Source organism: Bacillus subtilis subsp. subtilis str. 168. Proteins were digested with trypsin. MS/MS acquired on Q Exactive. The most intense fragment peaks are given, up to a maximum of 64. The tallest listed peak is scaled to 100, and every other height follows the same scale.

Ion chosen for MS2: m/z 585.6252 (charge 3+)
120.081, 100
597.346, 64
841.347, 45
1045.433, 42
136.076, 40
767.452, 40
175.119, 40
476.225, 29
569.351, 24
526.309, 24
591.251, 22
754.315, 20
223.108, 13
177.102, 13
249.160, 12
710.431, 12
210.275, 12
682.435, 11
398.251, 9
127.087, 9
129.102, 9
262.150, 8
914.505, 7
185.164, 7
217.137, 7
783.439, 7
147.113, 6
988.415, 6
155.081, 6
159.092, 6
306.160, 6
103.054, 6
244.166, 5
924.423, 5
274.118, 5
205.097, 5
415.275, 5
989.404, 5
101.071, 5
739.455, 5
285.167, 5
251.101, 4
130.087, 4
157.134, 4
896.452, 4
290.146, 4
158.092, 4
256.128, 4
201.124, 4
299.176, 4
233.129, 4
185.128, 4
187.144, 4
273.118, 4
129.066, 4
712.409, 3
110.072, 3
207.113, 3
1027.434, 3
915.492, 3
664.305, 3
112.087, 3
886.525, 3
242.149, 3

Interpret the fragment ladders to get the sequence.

The precursor's neutral mass is 1753.854 Da, given m/z 585.6252 and charge 3+.

y ions read from the C-terminal end; the starting point is water plus a proton (19.018):
y1 175.119: +156.101 = R
y2 290.146: +115.027 = D
y3 476.225: +186.079 = W
y4 591.251: +115.026 = D
y5 754.315: +163.064 = Y
y6 841.347: +87.032 = S
y7 988.415: +147.068 = F
y8 1045.433: +57.018 = G
From the end of the y ladder to the whole peptide (MH+): 709.43 = a gap that this step does not resolve

Stepping through the b ions from the N-terminus, beginning from a proton (1.007):
b2 285.167: +284.160 = perhaps Q + R (order unknown)
b3 398.251: +113.084 = L/I
b4 526.309: +128.058 = Q
b5 597.346: +71.037 = A
b6 710.431: +113.085 = L/I
b7 767.452: +57.021 = G

What the steps support is <gap 284.160>LQALGFSYDWDR; they leave the rest open. L = Leu or Ile.

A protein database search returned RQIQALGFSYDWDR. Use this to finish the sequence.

284.160 = RQ (calculated 284.160)
The peptide's calculated mass is 1753.854 Da.

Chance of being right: 0.99
Assigned peaks: {"y1 +R": 175.119, "y2 +D": 290.146, "y3 +W": 476.225, "y4 +D": 591.251, "y5 +Y": 754.315, "y6 +S": 841.347, "y7 +F": 988.415, "y8 +G": 1045.433, "b2 +RQ": 285.167, "b3 +I": 398.251, "b4 +Q": 526.309, "b5 +A": 597.346, "b5(2+)": 299.176, "b6 +L": 710.431, "b7 +G": 767.452, "y1-17": 158.092, "y2-17": 273.118, "y8-18": 1027.434, "a5": 569.351, "a6": 682.435, "a7": 739.455, "internal AL-28": 157.134, "internal GF-28": 177.102, "internal AL": 185.128, "internal GF": 205.097, "internal SY-28": 223.108, "internal QI": 242.149, "internal SY": 251.101, "immonium Q": 101.071, "immonium R-17": 112.087, "immonium F": 120.081, "immonium Y": 136.076, "immonium W": 159.092}